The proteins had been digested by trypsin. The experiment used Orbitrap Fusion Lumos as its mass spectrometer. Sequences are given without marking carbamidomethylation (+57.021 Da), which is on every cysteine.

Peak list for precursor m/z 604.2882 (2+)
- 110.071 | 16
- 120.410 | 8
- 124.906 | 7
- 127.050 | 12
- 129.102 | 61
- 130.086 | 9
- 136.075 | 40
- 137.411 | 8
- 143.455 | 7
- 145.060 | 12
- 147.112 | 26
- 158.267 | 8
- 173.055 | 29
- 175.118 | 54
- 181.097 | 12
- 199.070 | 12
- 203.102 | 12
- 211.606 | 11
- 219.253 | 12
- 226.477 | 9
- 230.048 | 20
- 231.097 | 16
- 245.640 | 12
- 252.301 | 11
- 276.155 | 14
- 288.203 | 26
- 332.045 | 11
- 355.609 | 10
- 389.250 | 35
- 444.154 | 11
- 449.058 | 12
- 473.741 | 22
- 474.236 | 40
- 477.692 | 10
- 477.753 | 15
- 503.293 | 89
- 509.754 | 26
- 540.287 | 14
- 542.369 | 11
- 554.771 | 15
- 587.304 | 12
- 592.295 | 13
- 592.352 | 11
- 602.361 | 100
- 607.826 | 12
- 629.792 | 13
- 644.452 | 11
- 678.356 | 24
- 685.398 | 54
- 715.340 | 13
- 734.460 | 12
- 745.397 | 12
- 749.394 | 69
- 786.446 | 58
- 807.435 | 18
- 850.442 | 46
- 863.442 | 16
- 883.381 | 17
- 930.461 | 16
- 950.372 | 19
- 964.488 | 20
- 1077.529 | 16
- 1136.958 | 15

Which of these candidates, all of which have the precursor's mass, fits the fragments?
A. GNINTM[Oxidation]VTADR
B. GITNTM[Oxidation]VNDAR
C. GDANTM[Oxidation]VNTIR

C, which is GDANTM[Oxidation]VNTIR.

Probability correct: 99%
Assignments: y1 = 175.118; y2 = 288.203; y3 = 389.250; y4 = 503.293; y5 = 602.361; y6 = 749.394; y7 = 850.442; y8 = 964.488; b2 = 173.055; y6-CH4SO = 685.398; y7-CH4SO = 786.446; y8-H2O^2 = 473.741; y8-NH3^2 = 474.236; y9-NH3^2 = 509.754; a2 = 145.060